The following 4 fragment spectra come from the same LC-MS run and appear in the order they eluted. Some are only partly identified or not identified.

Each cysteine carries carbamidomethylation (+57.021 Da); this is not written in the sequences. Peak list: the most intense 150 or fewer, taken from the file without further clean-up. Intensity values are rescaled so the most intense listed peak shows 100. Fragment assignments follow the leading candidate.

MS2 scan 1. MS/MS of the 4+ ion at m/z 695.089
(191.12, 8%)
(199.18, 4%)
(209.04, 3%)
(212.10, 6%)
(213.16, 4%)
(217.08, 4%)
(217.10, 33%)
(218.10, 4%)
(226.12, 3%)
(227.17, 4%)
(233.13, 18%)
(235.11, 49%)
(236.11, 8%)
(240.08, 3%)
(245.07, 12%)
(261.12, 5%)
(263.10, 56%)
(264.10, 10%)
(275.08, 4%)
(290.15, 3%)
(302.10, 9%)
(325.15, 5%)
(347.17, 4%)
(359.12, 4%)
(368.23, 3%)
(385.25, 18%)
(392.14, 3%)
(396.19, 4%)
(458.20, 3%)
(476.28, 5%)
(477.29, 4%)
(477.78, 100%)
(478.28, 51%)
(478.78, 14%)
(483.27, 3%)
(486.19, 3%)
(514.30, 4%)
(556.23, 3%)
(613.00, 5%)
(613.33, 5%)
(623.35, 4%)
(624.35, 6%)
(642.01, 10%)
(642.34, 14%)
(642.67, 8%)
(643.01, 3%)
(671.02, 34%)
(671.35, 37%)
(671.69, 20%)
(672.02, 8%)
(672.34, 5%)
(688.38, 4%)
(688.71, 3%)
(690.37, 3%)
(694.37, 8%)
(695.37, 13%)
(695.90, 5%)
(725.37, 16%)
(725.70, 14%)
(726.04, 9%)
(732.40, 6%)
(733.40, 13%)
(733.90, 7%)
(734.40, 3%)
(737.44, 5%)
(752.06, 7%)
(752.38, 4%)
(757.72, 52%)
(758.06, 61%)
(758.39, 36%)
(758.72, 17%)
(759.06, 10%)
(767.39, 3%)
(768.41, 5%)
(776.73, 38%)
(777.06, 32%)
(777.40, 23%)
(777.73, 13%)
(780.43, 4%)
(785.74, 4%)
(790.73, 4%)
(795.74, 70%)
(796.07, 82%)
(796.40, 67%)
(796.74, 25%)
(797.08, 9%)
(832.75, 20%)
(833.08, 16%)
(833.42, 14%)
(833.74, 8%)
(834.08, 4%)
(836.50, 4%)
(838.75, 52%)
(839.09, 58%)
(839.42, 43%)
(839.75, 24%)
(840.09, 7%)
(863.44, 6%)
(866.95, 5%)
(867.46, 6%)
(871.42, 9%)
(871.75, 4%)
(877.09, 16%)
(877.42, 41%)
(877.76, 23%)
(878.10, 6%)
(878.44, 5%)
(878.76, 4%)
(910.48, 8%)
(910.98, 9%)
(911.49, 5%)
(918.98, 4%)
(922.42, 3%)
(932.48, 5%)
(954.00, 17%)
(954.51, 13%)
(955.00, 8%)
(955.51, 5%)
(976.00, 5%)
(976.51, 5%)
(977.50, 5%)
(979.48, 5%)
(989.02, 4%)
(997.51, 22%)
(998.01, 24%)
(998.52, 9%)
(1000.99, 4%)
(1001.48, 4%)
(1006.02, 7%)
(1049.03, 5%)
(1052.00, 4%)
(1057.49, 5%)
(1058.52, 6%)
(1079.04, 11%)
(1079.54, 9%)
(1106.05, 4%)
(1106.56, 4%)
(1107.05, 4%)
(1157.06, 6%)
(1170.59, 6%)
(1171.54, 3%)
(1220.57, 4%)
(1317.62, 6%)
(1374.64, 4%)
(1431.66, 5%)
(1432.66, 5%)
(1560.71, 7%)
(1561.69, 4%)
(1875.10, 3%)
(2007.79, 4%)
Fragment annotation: 385.25 -> y3 +PIR | 514.30 -> y4 +E | 477.78 -> y8^2 | 733.40 -> y12^2 | 613.00 -> y16^3 | 642.01 -> y17^3 +S | 1006.02 -> y18^2 +S | 671.02 -> y18^3 | 725.37 -> y19^3 +Y | 757.72 -> y20^3 +P | 776.73 -> y21^3 +G | 795.74 -> y22^3 +G | 838.75 -> y23^3 +E | 877.09 -> y24^3 +D | 263.10 -> b2 +FD | 392.14 -> b3 +E | 910.48 -> y16-17^2 | 954.00 -> y17-17^2 | 997.51 -> y18-17^2 | 1079.04 -> y19-17^2 | 235.11 -> a2 | 212.10 -> internal-GGP | 217.08 -> internal-DE-28 | 233.13 -> internal-PY-28 | 245.07 -> internal-DE | 261.12 -> internal-PY | 302.10 -> internal-DEG | 359.12 -> internal-DEGG | 236.11 -> a2 iso1 | 264.10 -> b2 iso1 | 478.28 -> y8^2 iso1 | 478.78 -> y8^2 iso2 | 613.33 -> y16^3 iso1 | 642.34 -> y17^3 iso1 | 642.67 -> y17^3 iso2 | 643.01 -> y17^3 iso3 | 671.35 -> y18^3 iso1 | 671.69 -> y18^3 iso2 | 672.02 -> y18^3 iso3 | 725.70 -> y19^3 iso1 | 726.04 -> y19^3 iso2 | 733.90 -> y12^2 iso1 | 734.40 -> y12^2 iso2 | 758.06 -> y20^3 iso1 | 758.39 -> y20^3 iso2 | 758.72 -> y20^3 iso3 | 777.06 -> y21^3 iso1 | 777.40 -> y21^3 iso2 | 777.73 -> y21^3 iso3 | 796.07 -> y22^3 iso1 | 796.40 -> y22^3 iso2 | 796.74 -> y22^3 iso3 | 839.09 -> y23^3 iso1 | 839.42 -> y23^3 iso2 | 839.75 -> y23^3 iso3 | 877.42 -> y24^3 iso1 | 877.76 -> y24^3 iso2 | 878.10 -> y24^3 iso3 | 910.98 -> y16-17^2 iso1 | 911.49 -> y16-17^2 iso2 | 954.51 -> y17-17^2 iso1 | 998.01 -> y18-17^2 iso1 | 998.52 -> y18-17^2 iso2 | 1079.54 -> y19-17^2 iso1
Peptide matches: {"FDEGGPYSSSGARPWIDAVNREPIR selected as M+1": "99%"}
Modifications: none; Monoisotopic mass: 2775.3365 Da

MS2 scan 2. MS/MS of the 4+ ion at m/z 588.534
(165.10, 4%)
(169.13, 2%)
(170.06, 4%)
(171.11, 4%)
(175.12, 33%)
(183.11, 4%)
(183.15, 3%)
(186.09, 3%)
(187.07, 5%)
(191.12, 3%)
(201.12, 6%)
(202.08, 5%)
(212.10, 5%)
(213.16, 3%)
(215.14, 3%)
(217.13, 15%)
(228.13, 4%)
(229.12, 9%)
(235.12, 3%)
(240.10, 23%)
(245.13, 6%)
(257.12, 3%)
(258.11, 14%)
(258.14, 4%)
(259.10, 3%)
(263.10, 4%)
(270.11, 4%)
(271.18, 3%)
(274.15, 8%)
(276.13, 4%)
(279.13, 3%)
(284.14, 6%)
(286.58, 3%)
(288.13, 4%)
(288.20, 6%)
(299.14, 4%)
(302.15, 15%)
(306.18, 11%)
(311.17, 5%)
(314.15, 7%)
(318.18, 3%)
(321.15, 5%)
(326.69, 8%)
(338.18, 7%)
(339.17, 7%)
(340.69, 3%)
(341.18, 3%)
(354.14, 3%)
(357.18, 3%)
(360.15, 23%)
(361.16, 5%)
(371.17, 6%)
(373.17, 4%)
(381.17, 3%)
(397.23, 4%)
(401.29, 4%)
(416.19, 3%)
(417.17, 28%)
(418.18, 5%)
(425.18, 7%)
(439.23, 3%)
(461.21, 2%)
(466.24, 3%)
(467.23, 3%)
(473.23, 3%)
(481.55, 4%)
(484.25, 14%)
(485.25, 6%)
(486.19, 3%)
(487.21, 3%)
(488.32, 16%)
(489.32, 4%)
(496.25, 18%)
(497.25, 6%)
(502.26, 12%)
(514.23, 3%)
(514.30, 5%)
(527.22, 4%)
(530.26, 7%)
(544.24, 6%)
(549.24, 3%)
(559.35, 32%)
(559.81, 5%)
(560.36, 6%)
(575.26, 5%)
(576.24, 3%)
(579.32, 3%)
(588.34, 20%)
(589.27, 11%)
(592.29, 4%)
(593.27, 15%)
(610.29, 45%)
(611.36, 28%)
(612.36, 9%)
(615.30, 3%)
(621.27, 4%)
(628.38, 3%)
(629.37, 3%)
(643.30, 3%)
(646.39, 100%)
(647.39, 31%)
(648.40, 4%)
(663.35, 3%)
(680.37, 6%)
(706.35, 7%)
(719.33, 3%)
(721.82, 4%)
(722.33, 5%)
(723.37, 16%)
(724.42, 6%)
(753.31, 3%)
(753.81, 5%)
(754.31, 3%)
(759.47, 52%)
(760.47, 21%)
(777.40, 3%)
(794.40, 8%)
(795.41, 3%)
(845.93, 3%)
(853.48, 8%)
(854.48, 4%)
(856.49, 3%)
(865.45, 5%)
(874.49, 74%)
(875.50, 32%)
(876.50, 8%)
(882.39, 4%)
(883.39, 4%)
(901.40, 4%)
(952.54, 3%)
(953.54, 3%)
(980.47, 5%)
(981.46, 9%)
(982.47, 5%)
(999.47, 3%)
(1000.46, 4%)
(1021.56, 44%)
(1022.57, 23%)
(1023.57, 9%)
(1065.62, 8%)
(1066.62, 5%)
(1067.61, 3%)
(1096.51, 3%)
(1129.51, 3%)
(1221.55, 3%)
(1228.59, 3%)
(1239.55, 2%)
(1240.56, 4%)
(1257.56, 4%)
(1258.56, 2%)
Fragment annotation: 175.12 -> y1 +R | 338.18 -> y2 +Y | 439.23 -> y3 +T | 496.25 -> y4 +G | 610.29 -> y5 +N | 723.37 -> y6 +L | 794.40 -> y7 +A | 865.45 -> y8 +A | 980.47 -> y9 +D | 258.11 -> b2 +EQ | 357.18 -> b3 +V | 999.47 -> b8 | 1257.56 -> b11 +NSG | 321.15 -> y2-17 | 592.29 -> y5-18 | 593.27 -> y5-17 | 706.35 -> y6-17 | 777.40 -> y7-17 | 240.10 -> b2-18 | 339.17 -> b3-18 | 719.33 -> b6-18 | 882.39 -> b7-18 | 981.46 -> b8-18 | 1239.55 -> b11-18 | 258.14 -> internal-SGI | 259.10 -> internal-NSG | 373.17 -> internal-SGID | 487.21 -> internal-WHY | 497.25 -> y4 iso1 | 795.41 -> y7 iso1 | 883.39 -> b7-18 iso1 | 1258.56 -> b11 iso1
Peptide matches: {"EQVGWHYVNSGIDAALNGTYR selected as M+1": "99%"}
Modifications: none; Monoisotopic mass: 2349.1138 Da

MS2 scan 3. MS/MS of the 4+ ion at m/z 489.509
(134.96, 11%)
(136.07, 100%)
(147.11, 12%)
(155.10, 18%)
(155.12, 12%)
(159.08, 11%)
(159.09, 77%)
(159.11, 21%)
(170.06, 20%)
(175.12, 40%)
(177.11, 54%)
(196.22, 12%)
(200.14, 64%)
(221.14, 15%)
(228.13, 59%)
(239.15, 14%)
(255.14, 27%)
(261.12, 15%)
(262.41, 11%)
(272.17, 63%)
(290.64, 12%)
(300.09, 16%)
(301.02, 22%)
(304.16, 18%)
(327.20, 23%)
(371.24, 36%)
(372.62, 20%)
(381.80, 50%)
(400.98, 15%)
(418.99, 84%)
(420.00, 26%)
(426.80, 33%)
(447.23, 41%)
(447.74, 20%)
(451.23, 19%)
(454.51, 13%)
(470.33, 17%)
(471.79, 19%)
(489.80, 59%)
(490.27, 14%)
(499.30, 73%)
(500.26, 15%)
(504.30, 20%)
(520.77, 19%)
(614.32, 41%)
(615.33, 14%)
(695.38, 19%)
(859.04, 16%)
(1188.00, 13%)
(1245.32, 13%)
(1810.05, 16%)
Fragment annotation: 175.12 -> y1 +R | 272.17 -> y2 +P | 371.24 -> y3 +V | 499.30 -> y5 +GA | 614.32 -> y6 +D | 228.13 -> b2 +NL | 327.20 -> b3 +V | 255.14 -> y2-17 | 695.38 -> y7-18 | 200.14 -> a2 | 159.09 -> immonium W | 615.33 -> y6 iso1
Peptide matches: {"NLVGGIDAWSVQVDGAVPR selected as M+2": "90%"}
Modifications: none; Monoisotopic mass: 1952.0116 Da

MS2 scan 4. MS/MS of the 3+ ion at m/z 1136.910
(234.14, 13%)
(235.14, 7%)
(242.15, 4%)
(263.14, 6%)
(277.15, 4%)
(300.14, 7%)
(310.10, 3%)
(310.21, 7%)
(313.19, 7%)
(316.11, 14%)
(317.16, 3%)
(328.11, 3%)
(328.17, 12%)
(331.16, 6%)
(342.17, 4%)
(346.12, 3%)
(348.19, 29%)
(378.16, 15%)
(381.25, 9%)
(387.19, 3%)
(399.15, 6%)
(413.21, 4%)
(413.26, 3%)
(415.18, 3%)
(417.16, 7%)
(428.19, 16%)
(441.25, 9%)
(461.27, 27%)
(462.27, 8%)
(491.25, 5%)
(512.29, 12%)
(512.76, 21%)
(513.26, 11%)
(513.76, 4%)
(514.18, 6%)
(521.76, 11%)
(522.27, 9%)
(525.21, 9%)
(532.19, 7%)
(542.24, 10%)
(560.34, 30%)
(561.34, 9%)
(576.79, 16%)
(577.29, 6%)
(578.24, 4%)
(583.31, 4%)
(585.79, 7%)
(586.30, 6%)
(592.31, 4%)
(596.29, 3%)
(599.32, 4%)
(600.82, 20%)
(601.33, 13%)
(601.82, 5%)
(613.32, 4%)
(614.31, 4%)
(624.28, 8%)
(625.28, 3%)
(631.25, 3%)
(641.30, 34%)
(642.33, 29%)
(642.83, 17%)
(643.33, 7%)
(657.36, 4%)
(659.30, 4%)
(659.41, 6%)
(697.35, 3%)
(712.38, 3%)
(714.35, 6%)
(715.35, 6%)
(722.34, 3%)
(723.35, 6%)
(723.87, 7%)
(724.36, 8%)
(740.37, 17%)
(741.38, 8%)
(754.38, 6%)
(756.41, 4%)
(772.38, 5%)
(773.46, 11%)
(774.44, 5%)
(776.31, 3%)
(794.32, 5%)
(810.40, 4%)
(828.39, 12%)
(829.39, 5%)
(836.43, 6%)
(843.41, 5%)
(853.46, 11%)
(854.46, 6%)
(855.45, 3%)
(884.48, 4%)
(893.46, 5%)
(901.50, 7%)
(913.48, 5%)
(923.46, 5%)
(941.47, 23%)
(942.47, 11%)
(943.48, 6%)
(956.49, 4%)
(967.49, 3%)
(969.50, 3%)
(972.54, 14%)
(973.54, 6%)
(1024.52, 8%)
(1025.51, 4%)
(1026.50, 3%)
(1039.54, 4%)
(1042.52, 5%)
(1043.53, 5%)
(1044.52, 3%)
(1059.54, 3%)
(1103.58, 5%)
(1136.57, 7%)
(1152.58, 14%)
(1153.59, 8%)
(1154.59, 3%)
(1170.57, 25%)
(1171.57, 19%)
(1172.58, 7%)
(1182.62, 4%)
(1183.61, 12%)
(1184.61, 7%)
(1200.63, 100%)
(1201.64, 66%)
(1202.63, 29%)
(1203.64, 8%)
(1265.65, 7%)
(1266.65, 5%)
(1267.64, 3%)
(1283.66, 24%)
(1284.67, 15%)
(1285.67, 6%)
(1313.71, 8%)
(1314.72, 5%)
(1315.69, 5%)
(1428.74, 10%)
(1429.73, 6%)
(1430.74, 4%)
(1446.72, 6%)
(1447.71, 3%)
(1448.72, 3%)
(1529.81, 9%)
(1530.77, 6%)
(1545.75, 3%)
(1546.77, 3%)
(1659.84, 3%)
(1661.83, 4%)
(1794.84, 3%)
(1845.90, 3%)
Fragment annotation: 234.14 -> y2 +SK | 348.19 -> y3 +N | 461.27 -> y4 +I | 560.34 -> y5 +V | 659.41 -> y6 +V | 901.50 -> y8 +QN | 972.54 -> y9 +A | 328.17 -> b3 +MPV | 512.29 -> b5 +LA | 599.32 -> b6 +S | 714.35 -> b7 +D | 828.39 -> b9 +GG | 941.47 -> b10 +L | 1042.52 -> b11 +T | 1170.57 -> b12 +Q | 1283.66 -> b13 +I | 1446.72 -> b14 +Y | 331.16 -> y3-17 | 884.48 -> y8-17 | 923.46 -> b10-18 | 1265.65 -> b13-18 | 913.48 -> a10 | 310.21 -> internal-PVL | 313.19 -> internal-NVV | 316.11 -> internal-DAE | 328.11 -> internal-ETD-18 | 342.17 -> internal-QNV | 346.12 -> internal-ETD | 378.16 -> internal-YVD | 381.25 -> internal-PVLA | 413.21 -> internal-AQNV | 415.18 -> internal-VDAE | 417.16 -> internal-DAET | 441.25 -> internal-QNVV | 583.31 -> internal-PVLASD | 462.27 -> y4 iso1 | 561.34 -> y5 iso1 | 715.35 -> b7 iso1 | 829.39 -> b9 iso1 | 942.47 -> b10 iso1 | 943.48 -> b10 iso2 | 973.54 -> y9 iso1 | 1043.53 -> b11 iso1 | 1171.57 -> b12 iso1 | 1172.58 -> b12 iso2 | 1266.65 -> b13-18 iso1 | 1267.64 -> b13-18 iso2 | 1284.67 -> b13 iso1 | 1285.67 -> b13 iso2 | 1447.71 -> b14 iso1 | 1448.72 -> b14 iso2
Peptide matches: {"MPVLASDGGLTQIYVDAETDIPM[+15.9949]AQNVVINSK selected as M+3": "80%", "MPVLASDGGLTQIYVDAETDIP[+15.9949]MAQNVVINSK selected as M+3": "10%"}
Positional isomers that this scan does not fully resolve.

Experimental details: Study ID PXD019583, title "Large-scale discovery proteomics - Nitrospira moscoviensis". Species of origin: Nitrospira moscoviensis. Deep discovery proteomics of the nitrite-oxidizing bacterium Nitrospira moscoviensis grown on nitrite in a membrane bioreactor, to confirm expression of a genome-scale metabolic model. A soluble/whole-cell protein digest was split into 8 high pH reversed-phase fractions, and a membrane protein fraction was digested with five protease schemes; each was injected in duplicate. Recorded for this sample: run type: fraction series; strain: M-1; genome: NZ_CP011801.1; material: cells; medium: NOB mineral salts medium with nitrite; setting: membrane bioreactor, steady state; extract: soluble protein fraction, high pH reversed-phase fractionated; fraction: high pH fraction 6. Digested with trypsin. Spectra were acquired on Q Exactive.